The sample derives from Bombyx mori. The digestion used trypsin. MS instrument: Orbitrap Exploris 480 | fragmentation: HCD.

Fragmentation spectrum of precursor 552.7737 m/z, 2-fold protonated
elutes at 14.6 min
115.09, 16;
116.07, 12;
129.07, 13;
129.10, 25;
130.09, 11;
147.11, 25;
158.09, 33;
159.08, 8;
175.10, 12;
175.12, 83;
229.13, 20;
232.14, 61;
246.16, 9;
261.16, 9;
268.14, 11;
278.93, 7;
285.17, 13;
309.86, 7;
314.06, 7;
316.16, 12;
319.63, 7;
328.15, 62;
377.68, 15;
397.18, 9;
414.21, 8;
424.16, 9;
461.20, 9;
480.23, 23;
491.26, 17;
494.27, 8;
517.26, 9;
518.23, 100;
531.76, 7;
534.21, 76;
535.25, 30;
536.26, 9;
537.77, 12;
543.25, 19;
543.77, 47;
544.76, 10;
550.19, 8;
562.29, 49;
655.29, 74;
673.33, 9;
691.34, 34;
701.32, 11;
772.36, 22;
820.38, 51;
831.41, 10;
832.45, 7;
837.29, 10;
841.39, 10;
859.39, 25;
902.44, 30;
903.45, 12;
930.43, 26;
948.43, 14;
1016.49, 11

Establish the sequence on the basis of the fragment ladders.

Precursor m/z = 552.7737, charge = 2+, neutral mass = 1103.533 Da.

y series, C-terminal residue first, counted from water plus a proton (19.018):
y1 175.12: +156.10 = R
y2 246.16: +71.04 = A
y ion 491.26: +245.10 = a gap consistent with M + N
y ion 562.29: +71.03 = A
y ion 691.34: +129.05 = E
y ion 820.38: +129.04 = E
Last y ion to MH+: 284.16 = a gap consistent with Q + R

b series (read from the N-terminus; start 1.007, a proton):
b ion 129.07: +128.06 = a gap consistent with Q, or A + G
b ion 285.17: +156.10 = R
b ion 414.21: +129.04 = E
b ion 543.25: +129.04 = E
b ion 701.32: +158.07 = a gap consistent with A + S, or G + T
b ion 772.36: +71.04 = A
b ion 859.39: +87.03 = S
b ion 930.43: +71.04 = A
Between the last b ion and the whole peptide (MH+ - H2O): 156.10 = R

Joining the ladders at b 701.32 and y 491.26: 87.03 = S

From these steps alone: <gap 128.06>REEASASAR.

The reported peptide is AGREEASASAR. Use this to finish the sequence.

128.06 = AG (calculated 128.059)
Calculated mass 1103.532 Da; observed 1103.533 Da.

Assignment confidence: almost certain, 99%
Assignments: 129.07 is b2 | 158.09 is y1-NH3 | 159.08 is internal AS | 175.12 is y1 | 229.13 is y2-NH3 | 246.16 is y2 | 268.14 is b3-NH3 | 285.17 is b3 | 316.16 is y3-NH3 | 377.68 is b8-H2O^2 | 397.18 is b4-NH3 | 414.21 is b4 | 480.23 is y9-NH3^2 | 491.26 is y5 | 517.26 is y10^2 | 543.25 is b5 | 543.77 is precursor-H2O^2 | 562.29 is y6 | 673.33 is y7-H2O | 691.34 is y7 | 701.32 is b7 | 772.36 is b8 | 820.38 is y8 | 841.39 is b9-H2O | 859.39 is b9 | 902.44 is a10 | 930.43 is b10 | 1016.49 is y10-NH3